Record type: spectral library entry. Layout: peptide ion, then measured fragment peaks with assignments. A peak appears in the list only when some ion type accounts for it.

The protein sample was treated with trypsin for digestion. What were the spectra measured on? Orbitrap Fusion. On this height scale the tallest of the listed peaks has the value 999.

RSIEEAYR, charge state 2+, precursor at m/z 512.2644
136.075 204 imm(Y)
157.107 95 y1-H2O
158.091 128 y1-NH3
175.118 391 y1
321.155 106 y2-NH3
409.219 254 y3
486.264 142 b4
503.253 233 parent-H2O++
503.751 999 parent-NH3++
538.261 145 y4
615.310 238 b5
658.349 144 a6
686.344 280 b6
780.388 86 y6
821.417 140 a7
849.406 255 b7
867.419 241 y7
Chance of being right: 99%